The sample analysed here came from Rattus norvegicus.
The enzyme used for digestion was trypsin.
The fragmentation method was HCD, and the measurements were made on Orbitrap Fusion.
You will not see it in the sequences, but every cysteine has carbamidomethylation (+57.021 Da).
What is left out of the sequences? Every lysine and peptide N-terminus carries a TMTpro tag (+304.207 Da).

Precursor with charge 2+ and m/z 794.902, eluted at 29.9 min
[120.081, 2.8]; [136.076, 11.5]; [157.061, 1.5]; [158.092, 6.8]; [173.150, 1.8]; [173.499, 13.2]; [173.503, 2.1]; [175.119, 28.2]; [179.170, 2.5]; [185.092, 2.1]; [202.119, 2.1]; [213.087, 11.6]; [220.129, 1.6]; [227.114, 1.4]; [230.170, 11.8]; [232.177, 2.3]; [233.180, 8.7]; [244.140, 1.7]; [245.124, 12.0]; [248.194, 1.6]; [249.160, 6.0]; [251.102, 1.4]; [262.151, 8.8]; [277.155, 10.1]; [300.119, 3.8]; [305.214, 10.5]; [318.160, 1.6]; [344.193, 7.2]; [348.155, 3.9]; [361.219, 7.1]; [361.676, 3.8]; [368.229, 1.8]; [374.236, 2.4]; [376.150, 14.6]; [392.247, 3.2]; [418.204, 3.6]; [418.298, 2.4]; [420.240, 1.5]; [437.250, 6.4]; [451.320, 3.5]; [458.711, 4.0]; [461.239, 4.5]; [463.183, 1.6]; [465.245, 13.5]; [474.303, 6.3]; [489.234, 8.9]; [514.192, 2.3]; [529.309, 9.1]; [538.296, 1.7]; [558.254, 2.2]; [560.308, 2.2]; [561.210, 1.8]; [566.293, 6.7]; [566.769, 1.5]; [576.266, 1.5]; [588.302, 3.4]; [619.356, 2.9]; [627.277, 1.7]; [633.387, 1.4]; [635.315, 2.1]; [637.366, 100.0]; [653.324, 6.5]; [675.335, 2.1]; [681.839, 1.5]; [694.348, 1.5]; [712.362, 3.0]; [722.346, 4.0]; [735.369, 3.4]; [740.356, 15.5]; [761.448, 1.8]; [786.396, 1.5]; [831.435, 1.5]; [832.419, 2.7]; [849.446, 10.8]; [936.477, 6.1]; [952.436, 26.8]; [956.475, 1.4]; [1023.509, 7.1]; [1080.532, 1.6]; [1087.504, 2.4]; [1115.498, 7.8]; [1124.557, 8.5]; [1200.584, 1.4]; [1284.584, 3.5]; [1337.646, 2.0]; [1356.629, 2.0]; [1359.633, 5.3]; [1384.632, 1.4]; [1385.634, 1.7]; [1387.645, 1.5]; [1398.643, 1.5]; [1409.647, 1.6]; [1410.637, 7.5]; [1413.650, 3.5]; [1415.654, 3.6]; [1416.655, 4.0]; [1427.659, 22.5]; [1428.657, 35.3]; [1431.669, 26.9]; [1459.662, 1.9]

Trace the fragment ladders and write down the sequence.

With m/z 794.902 and charge 2+, the precursor has a neutral mass of 1587.789 Da.

The y ions, taken from the C-terminus, build up from water plus a proton (19.018):
y1 175.119: +156.101 = R
y2 262.151: +87.032 = S
y3 361.219: +99.068 = V
y4 474.303: +113.084 = L/I
y5 637.366: +163.063 = Y
y7 849.446: +212.080 = a gap that may be D + P (this step gives no order)
y8 936.477: +87.031 = S
y9 1023.509: +87.032 = S
y10 1124.557: +101.048 = T
The gap from the last y ion to the whole peptide (MH+) is 464.24, which corresponds to C(+57.02) with the terminal +304.21

b series, reading in from the N-terminus, initial value a proton (1.007):
b1 465.245: +464.238 = C(+57.02) with the terminal +304.21
b2 566.293: +101.048 = T
b3 653.324: +87.031 = S
b4 740.356: +87.032 = S
b6 952.436: +212.080 = a gap that may be D + P (this step gives no order)
b7 1115.498: +163.062 = Y

What the steps support is CTSS[gap 212.080]YLVSR; they leave the rest open. L is written for L/I.

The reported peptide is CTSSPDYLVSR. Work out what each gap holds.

Gap 212.080 -> PD (212.080)
Calculated mass 1587.789 Da; observed 1587.789 Da.

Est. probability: 99%
Peak assignments: 136.08 = immonium Y | 158.09 = y1-NH3 | 175.12 = y1 | 185.09 = internal SP | 213.09 = internal PD | 244.14 = y2-H2O | 245.12 = y2-NH3 | 249.16 = internal YL-CO | 262.15 = y2 | 277.16 = internal YL | 300.12 = internal SPD | 305.21 = whole tag | 344.19 = y3-NH3 | 361.22 = y3 | 376.15 = internal PDY | 437.25 = a1 | 463.18 = internal SPDY | 465.25 = b1 | 474.30 = y4 | 489.23 = internal PDYL | 538.30 = a2 | 566.29 = b2 | 588.30 = internal PDYLV | 619.36 = y5-H2O | 635.32 = b3-H2O | 637.37 = y5 | 653.32 = b3 | 675.34 = internal PDYLVS | 712.36 = a4 | 722.35 = b4-H2O | 735.37 = y6-NH3 | 740.36 = b4 | 831.44 = y7-H2O | 832.42 = y7-NH3 | 849.45 = y7 | 936.48 = y8 | 952.44 = b6 | 1023.51 = y9 | 1087.50 = a7 | 1115.50 = b7 | 1124.56 = y10